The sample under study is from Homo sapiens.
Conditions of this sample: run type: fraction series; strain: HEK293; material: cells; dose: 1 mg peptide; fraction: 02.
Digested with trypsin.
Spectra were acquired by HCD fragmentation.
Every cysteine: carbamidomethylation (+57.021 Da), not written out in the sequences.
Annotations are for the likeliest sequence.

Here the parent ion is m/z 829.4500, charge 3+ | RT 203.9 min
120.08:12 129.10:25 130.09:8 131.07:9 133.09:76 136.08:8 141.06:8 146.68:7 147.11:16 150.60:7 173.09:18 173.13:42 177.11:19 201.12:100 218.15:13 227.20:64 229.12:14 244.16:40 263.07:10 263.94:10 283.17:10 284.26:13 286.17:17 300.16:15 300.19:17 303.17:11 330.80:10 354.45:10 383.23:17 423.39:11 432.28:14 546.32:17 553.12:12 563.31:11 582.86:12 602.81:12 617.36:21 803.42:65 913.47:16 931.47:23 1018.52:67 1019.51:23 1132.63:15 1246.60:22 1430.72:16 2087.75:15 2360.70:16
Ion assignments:
ion	m/z
y(1) +K	147.11
y(2) +A	218.15
y(4) +TL	432.28
y(5) +N	546.32
y(6) +A	617.36
y(8) +DA	803.42
y(9) +Q	931.47
y(10) +S	1018.52
y(12) +DL	1246.60
b(2) +SL	201.12
b(3) +V	300.19
y(1)-H2O	129.10
y(1)-NH3	130.09
y(9)-H2O	913.47
b(4)-H2O	383.23
a(2)	173.13
internal DL	229.12
internal TLA	286.17
internal LAD	300.16
Likeliest peptide: SLVTLGNVISALADLSQDAANTLAK at M+1 (prob. 0.50); SLVTLGN[Deamidated]VISALADLSQDAANTLAK (prob. 0.35)
Either deamidation, or the instrument picked a heavier isotope.
Protein's organism: Homo sapiens; Neutral mass: 2485.328 Da (M+1 peak)